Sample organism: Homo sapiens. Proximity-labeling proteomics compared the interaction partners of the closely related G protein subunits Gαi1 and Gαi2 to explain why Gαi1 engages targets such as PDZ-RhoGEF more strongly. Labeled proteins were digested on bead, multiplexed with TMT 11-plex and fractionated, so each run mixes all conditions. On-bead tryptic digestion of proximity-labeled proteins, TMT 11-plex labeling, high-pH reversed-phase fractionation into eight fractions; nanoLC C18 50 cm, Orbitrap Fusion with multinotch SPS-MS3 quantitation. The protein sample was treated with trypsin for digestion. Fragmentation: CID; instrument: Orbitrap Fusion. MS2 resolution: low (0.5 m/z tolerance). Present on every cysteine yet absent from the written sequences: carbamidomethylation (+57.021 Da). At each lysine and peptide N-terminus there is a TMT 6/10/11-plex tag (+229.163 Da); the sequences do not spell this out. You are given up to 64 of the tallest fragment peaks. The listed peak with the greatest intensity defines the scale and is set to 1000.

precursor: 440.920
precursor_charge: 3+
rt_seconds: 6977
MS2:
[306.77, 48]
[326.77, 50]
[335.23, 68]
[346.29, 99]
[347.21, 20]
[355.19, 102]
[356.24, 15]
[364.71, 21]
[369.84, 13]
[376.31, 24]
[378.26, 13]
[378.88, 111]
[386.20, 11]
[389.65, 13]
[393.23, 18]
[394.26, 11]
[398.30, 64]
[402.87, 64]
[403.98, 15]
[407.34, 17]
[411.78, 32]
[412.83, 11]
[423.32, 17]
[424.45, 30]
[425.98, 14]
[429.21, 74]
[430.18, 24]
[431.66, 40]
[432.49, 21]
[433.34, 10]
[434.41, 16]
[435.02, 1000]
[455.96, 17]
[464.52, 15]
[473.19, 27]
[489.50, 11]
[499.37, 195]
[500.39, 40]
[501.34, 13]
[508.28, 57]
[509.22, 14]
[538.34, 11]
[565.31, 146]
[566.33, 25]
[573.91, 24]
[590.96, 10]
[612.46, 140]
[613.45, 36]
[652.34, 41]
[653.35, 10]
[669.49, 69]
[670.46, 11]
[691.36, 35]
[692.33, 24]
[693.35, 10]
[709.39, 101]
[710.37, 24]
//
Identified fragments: y4 = 508.28 | y5 +G = 565.31 | y6 +S = 652.34 | y7 +G = 709.39 | y7²⁺ = 355.19 | y8²⁺ +L = 411.78 | b3 +VGI = 499.37 | b4 +L = 612.46 | b5 +G = 669.49 | b5²⁺ = 335.23 | b6²⁺ +S = 378.88 | y7-H2O²⁺ = 346.29 | parent-H2O³⁺ = 435.02 | b3 13C = 500.39 | y4 13C = 509.22 | y5 13C = 566.33 | b4 13C = 613.45 | y6 13C = 653.35 | b5 13C = 670.46 | y7 13C = 710.37
Leading candidate: VGILGSGDFAR
Certainty: confident
Other candidates: none
Modifications: only the fixed ones | Bond coverage: 5 of 10 | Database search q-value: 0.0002 | Observed mass: 1319.738 Da | Order not shown by the fragments: V1-I3, D8-R11